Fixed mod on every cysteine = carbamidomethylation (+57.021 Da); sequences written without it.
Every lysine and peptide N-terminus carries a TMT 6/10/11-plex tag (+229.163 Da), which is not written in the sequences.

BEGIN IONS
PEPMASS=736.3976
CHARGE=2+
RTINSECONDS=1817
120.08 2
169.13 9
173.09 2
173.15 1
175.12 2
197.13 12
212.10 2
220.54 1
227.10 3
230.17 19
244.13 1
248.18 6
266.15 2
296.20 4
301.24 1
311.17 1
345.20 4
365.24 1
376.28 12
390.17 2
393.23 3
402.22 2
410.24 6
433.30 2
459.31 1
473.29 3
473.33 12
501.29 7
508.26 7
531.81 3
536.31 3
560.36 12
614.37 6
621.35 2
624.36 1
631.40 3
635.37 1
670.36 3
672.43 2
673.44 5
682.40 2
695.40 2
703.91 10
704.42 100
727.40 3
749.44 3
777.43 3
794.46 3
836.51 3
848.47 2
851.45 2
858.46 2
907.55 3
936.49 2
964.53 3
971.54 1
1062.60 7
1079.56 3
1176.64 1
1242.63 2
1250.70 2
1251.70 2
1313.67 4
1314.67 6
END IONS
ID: YDLDTVCK
Probability: 0.90
Also possible: nothing close
Modified residues: only the fixed ones
Chemical formula: C59[13C]8H108N12[15N]2O20S
Intensity explained: 17%
From protein: Formate dehydrogenase-N subunit alpha (fdnG, A0A6P1ZH23)
Protein positions: 367-374
Measured neutral mass: 1470.781 Da
Explained peaks: whole tag 230.17 | a1 365.24 | y1 376.28 | b1 393.23 | b2 508.26 | y2 536.31 | b3 621.35 | y3 635.37 | y5 851.45 | b6 936.49 | y6 964.53 | y7 1079.56
Likely co-fragmented peptide: DGVIYATM[Oxidation]K, 2+, precursor 736.42. Ions: b2 402.22 | b3 501.29 | b4 614.37 | y3 624.36 | y4 695.40 | b5 777.43 | b6 848.47 | y5 858.46 | y6 971.54

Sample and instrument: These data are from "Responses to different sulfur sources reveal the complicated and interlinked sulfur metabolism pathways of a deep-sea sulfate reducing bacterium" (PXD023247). This sample is of Oceanidesulfovibrio marinus origin. Cleavage enzyme: trypsin. Precursors were fragmented using HCD; instrument: Q Exactive Plus.